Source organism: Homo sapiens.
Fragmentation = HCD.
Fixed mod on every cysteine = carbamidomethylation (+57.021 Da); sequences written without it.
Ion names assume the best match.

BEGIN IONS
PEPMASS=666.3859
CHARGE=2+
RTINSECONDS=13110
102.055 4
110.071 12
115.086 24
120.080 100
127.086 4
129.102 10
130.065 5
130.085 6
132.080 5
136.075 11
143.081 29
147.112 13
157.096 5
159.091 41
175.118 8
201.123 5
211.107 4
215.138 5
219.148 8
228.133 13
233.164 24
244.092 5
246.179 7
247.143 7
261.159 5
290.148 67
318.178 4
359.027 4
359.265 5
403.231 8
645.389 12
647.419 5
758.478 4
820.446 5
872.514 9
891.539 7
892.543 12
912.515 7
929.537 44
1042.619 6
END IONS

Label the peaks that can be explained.
y1 +K (147.112) | y2 +V (246.179) | y3 +L (359.265) | y6 +NTA (645.389) | y7 +L (758.478) | y8 +N (872.514) | y9 +G (929.537) | y10 +I (1042.619) | b1 +[Carbamyl]-V (143.081) | b2 +F (290.148) | b3 +I (403.231) | y1-H2O (129.102) | y1-NH3 (130.085) | y9-NH3 (912.515) | a1 (115.086) | int(NL) (228.133) | int(FI-CO) (233.164) | int(FI) (261.159) | int(FIG) (318.178) | immonium F (120.080)

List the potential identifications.
[Carbamyl]-VFIGNLNTALVK
Posterior probability: 85%
Lower-ranked matches: [Carbamyl]-VFIGNLNTAIVK - 10%

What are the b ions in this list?
b1, b2 and b3.

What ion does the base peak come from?
The ion observed at m/z 120.080 is immonium F. It represents the immonium ion of phenylalanine.

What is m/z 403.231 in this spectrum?
The ion at m/z 403.231 is b3, corresponding to the first 3 residues (VFI), charge 1+.